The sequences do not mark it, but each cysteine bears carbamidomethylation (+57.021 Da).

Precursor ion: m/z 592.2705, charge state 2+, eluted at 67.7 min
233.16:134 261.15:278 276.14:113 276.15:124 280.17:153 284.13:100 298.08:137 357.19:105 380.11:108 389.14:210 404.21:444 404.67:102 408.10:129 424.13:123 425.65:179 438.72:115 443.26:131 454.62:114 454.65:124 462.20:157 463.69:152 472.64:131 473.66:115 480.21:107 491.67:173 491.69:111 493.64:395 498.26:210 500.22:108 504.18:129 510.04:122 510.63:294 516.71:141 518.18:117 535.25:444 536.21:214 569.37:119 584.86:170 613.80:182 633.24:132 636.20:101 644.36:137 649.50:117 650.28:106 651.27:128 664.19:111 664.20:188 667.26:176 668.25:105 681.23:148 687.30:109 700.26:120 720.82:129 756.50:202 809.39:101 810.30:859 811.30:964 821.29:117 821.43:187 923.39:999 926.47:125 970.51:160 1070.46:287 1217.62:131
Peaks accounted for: 233.16 is a2 | 261.15 is b2 | 276.15 is y2 | 404.21 is y3 | 462.20 is y7++ | 535.25 is y4 | 536.21 is internal FLCD | 633.24 is y5-NH3 | 650.28 is y5 | 810.30 is y6 | 923.39 is y7 | 1070.46 is y8
Call: LFLCDMQEK
Confidence: very high
Close rivals: none
Modified residues: only the fixed ones
Chemical formula: C51H82N12O16S2
Explained intensity: 34%
Bond coverage: 7 of 8

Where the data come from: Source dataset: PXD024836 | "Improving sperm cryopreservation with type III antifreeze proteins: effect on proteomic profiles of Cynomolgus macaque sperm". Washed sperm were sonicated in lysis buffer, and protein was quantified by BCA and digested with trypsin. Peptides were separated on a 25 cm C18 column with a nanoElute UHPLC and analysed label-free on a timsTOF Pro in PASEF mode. Recorded for this sample: organism: Macaca fascicularis; material: sperm. Proteins were subjected to digestion with trypsin. Instrument | timsTOF Pro.